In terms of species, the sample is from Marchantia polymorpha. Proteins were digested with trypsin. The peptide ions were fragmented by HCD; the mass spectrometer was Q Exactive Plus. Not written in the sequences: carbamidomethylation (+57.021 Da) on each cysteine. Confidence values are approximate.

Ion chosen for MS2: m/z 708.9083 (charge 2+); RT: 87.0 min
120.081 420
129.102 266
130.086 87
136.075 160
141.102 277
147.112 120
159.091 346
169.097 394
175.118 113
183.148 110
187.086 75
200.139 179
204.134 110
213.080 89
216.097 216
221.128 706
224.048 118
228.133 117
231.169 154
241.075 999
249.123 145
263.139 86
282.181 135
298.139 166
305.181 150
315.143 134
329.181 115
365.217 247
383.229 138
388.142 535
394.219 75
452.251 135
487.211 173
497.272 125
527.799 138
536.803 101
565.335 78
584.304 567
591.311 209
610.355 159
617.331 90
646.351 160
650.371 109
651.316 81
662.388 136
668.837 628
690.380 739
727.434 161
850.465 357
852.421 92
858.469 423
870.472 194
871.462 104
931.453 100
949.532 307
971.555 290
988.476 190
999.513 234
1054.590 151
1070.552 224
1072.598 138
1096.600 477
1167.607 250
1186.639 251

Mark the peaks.
231.169 -> y2, 727.434 -> y7, 591.311 -> b5, 690.380 -> b6, 394.219 -> b7(2+), 858.469 -> b8, 971.555 -> b9, 1072.598 -> b10, 536.803 -> b10(2+), 1186.639 -> b11, 650.371 -> b12(2+), 1054.590 -> b10-18, 527.799 -> b10-18(2+), 662.388 -> a6, 282.181 -> int(PAL), 329.181 -> int(LTN), 383.229 -> int(PALT), 497.272 -> int(PALTN), 610.355 -> int(PALTNL), 136.075 -> imm Y

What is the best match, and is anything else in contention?
KYAEVVPALTNLV
Assignment confidence: very high

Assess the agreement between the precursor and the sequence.
m/z calculated: 708.9085. Resulting error: -0.3 ppm.

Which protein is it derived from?
5-methyltetrahydropteroyltriglutamate--homocysteine S-methyltransferase (Mp_1g04570, A0AAF6ALH6), residues 819 to 831; number of other genes with the same peptide: 1.